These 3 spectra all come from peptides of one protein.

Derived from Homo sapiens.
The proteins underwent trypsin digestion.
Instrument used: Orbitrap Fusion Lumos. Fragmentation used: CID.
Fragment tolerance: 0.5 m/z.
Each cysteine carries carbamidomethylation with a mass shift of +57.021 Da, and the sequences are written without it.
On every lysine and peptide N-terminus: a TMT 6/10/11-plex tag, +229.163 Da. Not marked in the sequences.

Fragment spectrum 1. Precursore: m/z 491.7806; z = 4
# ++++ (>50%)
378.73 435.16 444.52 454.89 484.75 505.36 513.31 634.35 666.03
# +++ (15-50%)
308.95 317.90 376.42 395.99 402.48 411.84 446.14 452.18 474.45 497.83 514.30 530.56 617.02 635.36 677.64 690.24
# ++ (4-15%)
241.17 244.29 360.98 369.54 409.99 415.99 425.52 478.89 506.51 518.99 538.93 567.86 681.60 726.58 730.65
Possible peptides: {"SPVPKS(+79.97)PVEEK": 0.95, "S(+79.97)PVPKSPVEEK": 0.05}
Peak annotations under the best match: 317.90: y(3) 2+ | 376.42: y(1) | 415.99: y(5) 2+ | 484.75: b(5) 2+ or y(8) 3+ | 505.36: y(2) | 506.51: y(2) M+1 | 513.31: b(3) | 514.30: b(3) M+1 | 518.99: b(6)-H3PO4 2+ | 634.35: y(3) | 635.36: y(3) M+1 | 666.03: b(8) 2+ | 677.64: y(8)-H3PO4 2+ or y(7) 2+ | 681.60: b(9)-H3PO4 2+ | 726.58: y(8) 2+ | 730.65: b(9) 2+

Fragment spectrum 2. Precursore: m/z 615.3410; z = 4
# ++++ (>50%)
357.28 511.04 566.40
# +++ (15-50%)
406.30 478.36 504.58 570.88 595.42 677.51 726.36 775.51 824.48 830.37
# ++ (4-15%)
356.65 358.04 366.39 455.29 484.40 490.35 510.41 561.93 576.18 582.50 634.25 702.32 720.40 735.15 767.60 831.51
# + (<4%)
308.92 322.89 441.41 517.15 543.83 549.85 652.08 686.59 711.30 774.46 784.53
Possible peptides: {"GKS(+79.97)PVPKS(+79.97)PVEEK": 0.90}
Peak annotations: 322.89: b(2) 2+ | 357.28: b(3)-H3PO4 2+ | 504.58: b(5) 2+ | 511.04: b(8)-H3PO4 3+ | 576.18: b(9) 3+ | 634.25: y(3) | 677.51: y(8)-H3PO4 2+ | 726.36: y(8) 2+ | 775.51: y(10)-H3PO4 2+ or y(9) 2+ | 824.48: y(10) 2+ | 830.37: y(5) | 831.51: y(5) M+1

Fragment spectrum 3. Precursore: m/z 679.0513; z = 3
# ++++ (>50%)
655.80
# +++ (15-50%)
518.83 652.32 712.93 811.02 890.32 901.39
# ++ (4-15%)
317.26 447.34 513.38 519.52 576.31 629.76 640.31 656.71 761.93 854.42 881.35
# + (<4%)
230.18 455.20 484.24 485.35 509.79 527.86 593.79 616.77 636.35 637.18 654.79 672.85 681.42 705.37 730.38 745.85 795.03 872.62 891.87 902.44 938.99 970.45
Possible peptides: {"SPVPKS(+79.97)PVEEAK": 0.99}
Peak annotations: 317.26: b(1) | 447.34: y(2) | 513.38: b(3) | 518.83: b(6)-H3PO4 2+ | 576.31: y(3) | 681.42: b(9)-H3PO4 2+ | 705.37: y(4) | 712.93: y(9)-H3PO4 2+ | 730.38: b(9) 2+ | 745.85: b(10)-H3PO4 2+ | 761.93: y(9) 2+ | 795.03: b(10) 2+ | 811.02: y(11)-H3PO4 2+ | 901.39: y(6) | 902.44: y(6) M+1 | 970.45: y(7)-H3PO4

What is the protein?
Neurofilament medium polypeptide (NEFM, P07197).

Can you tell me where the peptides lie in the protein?
SPVPKSPVEEK (615-625), GKSPVPKSPVEEK (626-638), SPVPKSPVEEAK (680-691).

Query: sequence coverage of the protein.
Coverage = 36/916 residues = 4%.